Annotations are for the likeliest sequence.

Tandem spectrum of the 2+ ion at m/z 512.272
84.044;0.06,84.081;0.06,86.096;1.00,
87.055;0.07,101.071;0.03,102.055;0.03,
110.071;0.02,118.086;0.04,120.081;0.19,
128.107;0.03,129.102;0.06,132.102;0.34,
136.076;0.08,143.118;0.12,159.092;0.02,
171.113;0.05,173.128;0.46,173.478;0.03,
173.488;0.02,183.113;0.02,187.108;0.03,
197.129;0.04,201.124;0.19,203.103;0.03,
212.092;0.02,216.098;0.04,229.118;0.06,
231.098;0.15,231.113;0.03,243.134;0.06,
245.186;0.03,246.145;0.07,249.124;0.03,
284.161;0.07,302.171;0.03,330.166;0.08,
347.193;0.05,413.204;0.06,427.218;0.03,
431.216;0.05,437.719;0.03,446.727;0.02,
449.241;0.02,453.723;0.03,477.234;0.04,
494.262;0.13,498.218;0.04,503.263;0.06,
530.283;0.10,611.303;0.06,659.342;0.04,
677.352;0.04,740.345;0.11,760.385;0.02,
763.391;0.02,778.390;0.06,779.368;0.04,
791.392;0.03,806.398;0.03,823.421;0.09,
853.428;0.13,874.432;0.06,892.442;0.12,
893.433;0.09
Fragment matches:
132.102: y(1)
246.145: y(2)
347.193: y(3)
494.262: y(4)
823.421: y(7)
201.124: b(2)
302.171: b(3)
431.216: b(4)
530.283: b(5)
677.352: b(6)
892.442: b(8)
229.118: y(2)-NH3
330.166: y(3)-NH3
477.234: y(4)-NH3
806.398: y(7)-NH3
183.113: b(2)-H2O
284.161: b(3)-H2O
413.204: b(4)-H2O
659.342: b(6)-H2O
760.385: b(7)-H2O
874.432: b(8)-H2O
173.128: a(2)
503.263: p-H2O++
203.103: int. TE-CO
216.098: int. TN
231.098: int. TE
231.113: int. FT-H2O
249.124: int. FT
84.044: imm(E-H2O)
86.096: imm(L/I)
87.055: imm(N)
102.055: imm(E)
120.081: imm(F)
Candidate peptides: {"SITEVFTNI": 0.99}
PTMs: none; Elemental formula: C46H74N10O16; Explained intensity: 72%; Bond coverage: 7 of 8; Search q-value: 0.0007; Protein: Gamma-aminobutyric acid receptor subunit alpha-2 (GABRA2, P47869); Observed mass: 1022.529 Da; Order not shown by the fragments: S1-I2

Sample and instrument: Taxon: Homo sapiens. Sample details: run type: fraction series; strain: SK-N-MC expressing HLA-A*02:01; material: cells; health: Ewing sarcoma; treatment: interferon gamma; dose: 100 IU/mL; time: 24 h; extract: HLA class I peptides (bb7.2 immunoprecipitation); fraction: 7. Digestion protocol: none (no protease). Instrument = Orbitrap Fusion; fragmentation = HCD.